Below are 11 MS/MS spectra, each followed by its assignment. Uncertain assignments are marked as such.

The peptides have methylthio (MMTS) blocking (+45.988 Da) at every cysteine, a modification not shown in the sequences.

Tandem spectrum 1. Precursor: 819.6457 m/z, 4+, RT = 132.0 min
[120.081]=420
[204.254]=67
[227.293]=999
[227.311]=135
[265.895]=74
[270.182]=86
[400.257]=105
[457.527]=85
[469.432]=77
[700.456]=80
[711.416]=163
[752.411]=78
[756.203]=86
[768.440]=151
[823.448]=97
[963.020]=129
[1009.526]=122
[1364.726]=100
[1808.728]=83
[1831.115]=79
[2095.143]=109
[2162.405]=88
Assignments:
- 400.257: y4+
- 752.411: y7+
- 823.448: y8+
- 1009.526: y9+
- 1364.726: y12+
- 963.020: y18++
- 120.081: imm(F)
Ranked matches:
  SNTTYCYDFPLAFGTALELLWASQHPGVK: 60%

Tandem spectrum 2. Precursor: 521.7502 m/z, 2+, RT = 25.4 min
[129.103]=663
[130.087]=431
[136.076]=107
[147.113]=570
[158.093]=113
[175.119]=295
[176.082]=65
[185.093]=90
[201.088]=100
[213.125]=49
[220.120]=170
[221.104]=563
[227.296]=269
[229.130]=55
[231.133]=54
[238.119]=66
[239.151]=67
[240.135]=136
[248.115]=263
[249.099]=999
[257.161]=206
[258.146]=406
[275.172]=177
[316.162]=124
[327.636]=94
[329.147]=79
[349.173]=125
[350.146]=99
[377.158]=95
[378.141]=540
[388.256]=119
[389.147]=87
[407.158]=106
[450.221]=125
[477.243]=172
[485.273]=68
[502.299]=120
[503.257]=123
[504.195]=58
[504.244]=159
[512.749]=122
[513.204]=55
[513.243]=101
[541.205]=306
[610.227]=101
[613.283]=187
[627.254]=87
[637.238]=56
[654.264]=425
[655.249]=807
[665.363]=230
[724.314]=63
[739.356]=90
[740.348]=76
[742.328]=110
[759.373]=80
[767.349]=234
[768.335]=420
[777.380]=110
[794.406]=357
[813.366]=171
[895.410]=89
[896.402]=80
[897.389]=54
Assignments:
- 147.113: y1+
- 275.172: y2+
- 388.256: y3+
- 502.299: y4+
- 665.363: y5+
- 794.406: y6+
- 249.099: b2+
- 378.141: b3+
- 541.205: b4+
- 655.249: b5+
- 768.335: b6+
- 129.103: y1-H2O+
- 130.087: y1-NH3+
- 257.161: y2-H2O+
- 258.146: y2-NH3+
- 485.273: y4-NH3+
- 777.380: y6-NH3+
- 637.238: b5-H2O+
- 221.104: a2+
- 350.146: a3+
- 627.254: a5+
- 512.749: parent-H2O++
- 513.243: parent-NH3++
- 389.147: int. EYN-H2O
- 407.158: int. EYN
- 136.076: imm(Y)
Ranked matches:
  (pyro)-QHEYNLQK: 99%
Modified residues: cyclisation to pyroglutamate on the N-terminus
Calculated mass: 1041.4880 Da
Bonds covered: 6 of 7
Protein: At2g45860 (At2g45860, O80833)

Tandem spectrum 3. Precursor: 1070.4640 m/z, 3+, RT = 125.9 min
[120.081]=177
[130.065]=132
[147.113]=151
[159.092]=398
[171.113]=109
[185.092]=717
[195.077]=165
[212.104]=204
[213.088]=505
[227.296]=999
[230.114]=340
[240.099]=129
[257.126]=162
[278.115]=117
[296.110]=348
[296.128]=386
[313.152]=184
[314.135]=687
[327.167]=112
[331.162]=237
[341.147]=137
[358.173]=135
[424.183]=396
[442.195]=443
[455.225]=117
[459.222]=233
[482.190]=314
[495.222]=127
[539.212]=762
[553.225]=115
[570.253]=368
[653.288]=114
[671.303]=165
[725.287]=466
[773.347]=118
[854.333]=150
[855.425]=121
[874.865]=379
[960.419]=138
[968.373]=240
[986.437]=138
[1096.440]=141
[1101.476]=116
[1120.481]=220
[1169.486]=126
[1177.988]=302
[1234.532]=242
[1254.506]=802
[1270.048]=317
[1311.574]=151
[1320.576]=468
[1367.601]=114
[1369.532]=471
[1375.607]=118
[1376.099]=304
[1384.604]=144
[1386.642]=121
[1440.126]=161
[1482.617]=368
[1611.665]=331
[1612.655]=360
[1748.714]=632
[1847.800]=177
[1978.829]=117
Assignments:
- 147.113: y1+
- 296.110: y2+
- 482.190: y3+
- 539.212: y4+
- 725.287: y5+
- 854.333: y6+
- 968.373: y7+
- 1096.440: y8+
- 1254.506: y10+
- 1369.532: y11+
- 1482.617: y12+
- 1611.665: y13+
- 1748.714: y14+
- 874.865: y14++
- 1847.800: y15+
- 1978.829: y16+
- 1120.481: y18++
- 1177.988: y19++
- 1234.532: y20++
- 1270.048: y21++
- 1320.576: y22++
- 1384.604: y23++
- 213.088: b2+
- 314.135: b3+
- 442.195: b4+
- 570.253: b5+
- 671.303: b6+
- 855.425: b8+
- 1311.574: y22-H2O++
- 1375.607: y23-H2O++
- 1376.099: y23-NH3++
- 1440.126: y24-NH3++
- 195.077: b2-H2O+
- 296.128: b3-H2O+
- 424.183: b4-H2O+
- 553.225: b5-NH3+
- 653.288: b6-H2O+
- 185.092: a2+
- 212.104: int. TQ-H2O
- 230.114: int. TQ
- 257.126: int. QQ
- 327.167: int. PTQ
- 358.173: int. TQQ
- 455.225: int. PTQQ
- 459.222: int. TQQT
- 495.222: int. HELD
- 120.081: imm(F)
- 159.092: imm(W)
- 1612.655: y13+ isotope
Ranked matches:
  DPTQQTAIDNFMVHELDGTQNEWGWCK: 99%
Modified residues: only the fixed ones
Calculated mass: 3208.3689 Da
Bonds covered: 23 of 26

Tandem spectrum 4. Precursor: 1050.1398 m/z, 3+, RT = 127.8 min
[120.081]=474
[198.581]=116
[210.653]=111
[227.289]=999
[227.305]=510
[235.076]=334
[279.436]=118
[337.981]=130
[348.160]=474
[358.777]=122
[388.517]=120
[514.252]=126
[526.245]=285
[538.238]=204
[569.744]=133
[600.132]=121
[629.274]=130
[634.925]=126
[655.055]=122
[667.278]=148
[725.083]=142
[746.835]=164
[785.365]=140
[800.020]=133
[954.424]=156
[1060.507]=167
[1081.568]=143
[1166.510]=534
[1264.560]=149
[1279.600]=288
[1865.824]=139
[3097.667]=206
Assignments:
- 538.238: y4+
- 667.278: y5+
- 954.424: y8+
- 526.245: y9++
- 1166.510: y10+
- 1279.600: y11+
- 235.076: b2+
- 348.160: b3+
- 1264.560: b10+
- 746.835: b12++
- 514.252: int. PSSLE
- 120.081: imm(F)
Ranked matches:
  M(ox)SLWYEHLGMLDETFLDPSSLECIEK: 90%
Modified residues: oxidation on M1
Calculated mass: 3147.3949 Da
Bonds covered: 10 of 25

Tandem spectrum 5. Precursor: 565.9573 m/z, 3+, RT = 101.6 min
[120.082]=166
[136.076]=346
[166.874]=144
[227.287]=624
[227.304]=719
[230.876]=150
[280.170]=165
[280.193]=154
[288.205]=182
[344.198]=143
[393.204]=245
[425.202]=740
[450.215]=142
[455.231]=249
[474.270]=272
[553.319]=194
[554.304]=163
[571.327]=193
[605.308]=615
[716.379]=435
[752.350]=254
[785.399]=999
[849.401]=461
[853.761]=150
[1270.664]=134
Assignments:
- 288.205: y2+
- 474.270: y4+
- 605.308: y5+
- 752.350: y6+
- 849.401: y7+
- 425.202: y7++
- 571.327: b5+
- 785.399: y7-CH4SO+
- 393.204: y7-CH4SO++
- 455.231: b4-NH3+
- 553.319: b5-H2O+
- 554.304: b5-NH3+
- 716.379: b6-H2O+
- 344.198: int. PVF
- 120.082: imm(F)
- 136.076: imm(Y)
Ranked matches:
  QPVFVYIPM(ox)MGELR: 85%
Modified residues: oxidation on M9
Calculated mass: 1694.8524 Da
Bonds covered: 6 of 13

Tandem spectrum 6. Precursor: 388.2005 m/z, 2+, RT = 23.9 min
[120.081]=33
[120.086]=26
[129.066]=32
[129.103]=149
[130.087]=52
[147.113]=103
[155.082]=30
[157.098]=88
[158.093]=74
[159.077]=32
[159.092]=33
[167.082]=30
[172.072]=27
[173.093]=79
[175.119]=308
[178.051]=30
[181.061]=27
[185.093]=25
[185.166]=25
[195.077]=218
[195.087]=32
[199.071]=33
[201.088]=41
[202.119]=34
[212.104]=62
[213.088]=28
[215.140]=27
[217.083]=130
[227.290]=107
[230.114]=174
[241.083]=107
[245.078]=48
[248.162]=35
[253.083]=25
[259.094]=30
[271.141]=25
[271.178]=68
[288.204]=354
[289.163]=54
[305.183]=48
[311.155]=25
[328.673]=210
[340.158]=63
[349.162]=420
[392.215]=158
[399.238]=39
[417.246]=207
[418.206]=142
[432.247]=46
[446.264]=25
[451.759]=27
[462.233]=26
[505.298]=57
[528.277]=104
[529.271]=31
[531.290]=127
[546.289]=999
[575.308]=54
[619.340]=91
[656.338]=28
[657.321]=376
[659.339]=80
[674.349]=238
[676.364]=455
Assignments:
- 175.119: y1+
- 288.204: y2+
- 417.246: y3+
- 546.289: y4+
- 674.349: y6+
- 159.077: b2+
- 230.114: b3+
- 158.093: y1-NH3+
- 271.178: y2-NH3+
- 399.238: y3-H2O+
- 528.277: y4-H2O+
- 656.338: y6-H2O+
- 657.321: y6-NH3+
- 328.673: y6-H2O++
- 212.104: b3-H2O+
- 202.119: a3+
- 129.066: int. GA
- 173.093: int. AE-CO
- 201.088: int. AE
- 241.083: int. EE-H2O
- 259.094: int. EE
Ranked matches:
  TGAEELR: 90%
Modified residues: none
Calculated mass: 774.3872 Da
Bonds covered: 6 of 6

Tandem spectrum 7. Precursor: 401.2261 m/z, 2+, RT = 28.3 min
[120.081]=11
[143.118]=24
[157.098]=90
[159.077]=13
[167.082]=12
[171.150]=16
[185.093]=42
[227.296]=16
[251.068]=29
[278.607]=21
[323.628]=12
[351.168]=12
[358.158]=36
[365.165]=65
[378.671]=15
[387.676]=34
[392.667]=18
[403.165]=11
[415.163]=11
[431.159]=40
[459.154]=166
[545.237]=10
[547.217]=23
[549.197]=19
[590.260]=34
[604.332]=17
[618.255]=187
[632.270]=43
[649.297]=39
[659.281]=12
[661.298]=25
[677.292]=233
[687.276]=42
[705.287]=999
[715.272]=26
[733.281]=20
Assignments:
- 143.118: a2+
Ranked matches:
  AVEALNGK: 50%

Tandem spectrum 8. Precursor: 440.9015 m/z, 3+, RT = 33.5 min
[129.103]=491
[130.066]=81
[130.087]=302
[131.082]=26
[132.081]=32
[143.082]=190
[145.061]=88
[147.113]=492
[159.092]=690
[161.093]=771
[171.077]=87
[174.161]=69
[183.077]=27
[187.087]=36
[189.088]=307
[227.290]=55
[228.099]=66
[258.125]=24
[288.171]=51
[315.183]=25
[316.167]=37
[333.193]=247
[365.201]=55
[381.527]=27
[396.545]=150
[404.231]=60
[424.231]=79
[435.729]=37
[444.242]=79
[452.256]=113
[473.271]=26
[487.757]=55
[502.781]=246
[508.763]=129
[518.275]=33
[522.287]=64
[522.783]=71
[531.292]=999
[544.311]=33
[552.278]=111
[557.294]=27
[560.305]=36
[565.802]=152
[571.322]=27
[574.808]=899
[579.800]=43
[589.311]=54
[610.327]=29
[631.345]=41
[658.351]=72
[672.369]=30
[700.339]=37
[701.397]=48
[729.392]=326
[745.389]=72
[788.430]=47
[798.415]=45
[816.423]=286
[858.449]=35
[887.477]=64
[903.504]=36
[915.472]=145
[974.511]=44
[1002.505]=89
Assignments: -
Ranked matches: none found

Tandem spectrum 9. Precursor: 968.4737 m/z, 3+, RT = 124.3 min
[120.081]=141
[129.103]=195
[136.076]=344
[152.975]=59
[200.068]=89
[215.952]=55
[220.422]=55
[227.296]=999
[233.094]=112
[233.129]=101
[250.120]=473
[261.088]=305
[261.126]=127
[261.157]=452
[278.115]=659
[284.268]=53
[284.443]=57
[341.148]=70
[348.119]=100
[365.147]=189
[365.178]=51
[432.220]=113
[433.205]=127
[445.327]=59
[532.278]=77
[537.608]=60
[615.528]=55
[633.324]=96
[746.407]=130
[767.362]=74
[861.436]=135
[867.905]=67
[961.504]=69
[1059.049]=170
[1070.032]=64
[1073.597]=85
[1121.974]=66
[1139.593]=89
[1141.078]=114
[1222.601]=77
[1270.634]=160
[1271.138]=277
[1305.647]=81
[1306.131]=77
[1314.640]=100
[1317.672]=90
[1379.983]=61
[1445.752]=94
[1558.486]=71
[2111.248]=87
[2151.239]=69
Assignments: -
Ranked matches: none found

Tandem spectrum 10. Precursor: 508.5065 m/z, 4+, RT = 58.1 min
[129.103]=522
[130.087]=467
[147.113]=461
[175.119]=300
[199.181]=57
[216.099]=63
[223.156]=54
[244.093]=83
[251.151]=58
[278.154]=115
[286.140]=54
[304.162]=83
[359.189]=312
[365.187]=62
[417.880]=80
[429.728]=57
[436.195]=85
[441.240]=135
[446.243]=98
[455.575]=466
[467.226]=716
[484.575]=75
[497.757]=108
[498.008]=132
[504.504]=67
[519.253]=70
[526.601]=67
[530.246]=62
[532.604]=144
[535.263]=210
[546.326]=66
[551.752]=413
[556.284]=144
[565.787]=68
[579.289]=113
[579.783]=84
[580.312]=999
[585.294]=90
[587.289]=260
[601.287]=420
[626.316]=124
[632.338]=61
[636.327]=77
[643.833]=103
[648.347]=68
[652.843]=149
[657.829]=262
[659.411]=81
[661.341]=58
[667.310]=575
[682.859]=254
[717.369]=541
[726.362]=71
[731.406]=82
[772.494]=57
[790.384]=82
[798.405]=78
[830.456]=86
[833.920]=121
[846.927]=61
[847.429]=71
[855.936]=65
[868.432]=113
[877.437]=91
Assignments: -
Ranked matches: unidentified

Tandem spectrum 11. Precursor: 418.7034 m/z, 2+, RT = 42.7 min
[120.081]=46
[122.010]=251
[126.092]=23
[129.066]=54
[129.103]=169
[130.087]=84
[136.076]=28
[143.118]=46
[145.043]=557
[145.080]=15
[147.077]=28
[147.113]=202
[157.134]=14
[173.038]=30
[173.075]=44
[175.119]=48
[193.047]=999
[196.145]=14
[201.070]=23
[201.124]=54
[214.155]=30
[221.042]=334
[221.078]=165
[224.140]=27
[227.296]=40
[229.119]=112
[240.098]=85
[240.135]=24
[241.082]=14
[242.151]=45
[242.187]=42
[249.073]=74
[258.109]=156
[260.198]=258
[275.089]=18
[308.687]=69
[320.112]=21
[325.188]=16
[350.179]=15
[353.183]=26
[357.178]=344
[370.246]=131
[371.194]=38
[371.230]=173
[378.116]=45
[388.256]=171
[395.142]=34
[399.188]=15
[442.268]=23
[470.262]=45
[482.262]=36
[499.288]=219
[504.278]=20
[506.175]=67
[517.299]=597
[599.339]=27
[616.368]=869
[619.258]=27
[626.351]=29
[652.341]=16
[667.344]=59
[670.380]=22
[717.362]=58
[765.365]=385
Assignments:
- 147.113: y1+
- 260.198: y2+
- 388.256: y3+
- 517.299: y4+
- 616.368: y5+
- 308.687: y5++
- 765.365: y6+
- 221.042: b2+
- 320.112: b3+
- 129.103: y1-H2O+
- 130.087: y1-NH3+
- 242.187: y2-H2O+
- 370.246: y3-H2O+
- 371.230: y3-NH3+
- 499.288: y4-H2O+
- 599.339: y5-NH3+
- 193.047: a2+
- 201.124: int. VE-CO
- 214.155: int. QL-CO
- 221.078: int. CV-CO
- 229.119: int. VE
- 240.098: int. EQ-H2O
- 242.151: int. QL
- 249.073: int. CV
- 258.109: int. EQ
- 353.183: int. EQL-H2O
- 357.178: int. VEQ
- 371.194: int. EQL
- 378.116: int. CVE
- 470.262: int. VEQL
- 506.175: int. CVEQ
Ranked matches:
  ACVEQLK: 98%
Modified residues: only the fixed ones
Calculated mass: 835.3932 Da
Bonds covered: 6 of 6

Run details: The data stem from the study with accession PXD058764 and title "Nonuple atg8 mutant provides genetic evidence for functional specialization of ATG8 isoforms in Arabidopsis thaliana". Organism: Arabidopsis thaliana. The study tests whether the nine ATG8 isoforms of Arabidopsis thaliana have specialised functions, using a nonuple atg8 mutant complemented with single isoforms. Proximity labelling proteomics (TurboID fused to ATG8A or ATG8H, with TurboID alone as control) in seedlings under nitrogen starvation or control medium identifies isoform-specific interactors. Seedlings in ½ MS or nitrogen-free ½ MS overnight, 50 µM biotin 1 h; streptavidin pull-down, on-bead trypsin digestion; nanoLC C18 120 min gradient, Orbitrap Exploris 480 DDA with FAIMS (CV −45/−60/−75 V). Experimental condition: strain: Col-0; material: seedlings, 7-day-old; extract: streptavidin pull-down of biotinylated proteins, on-bead trypsin digest. The protease used was trypsin. Which instrument and fragmentation? Orbitrap Exploris 480 and HCD.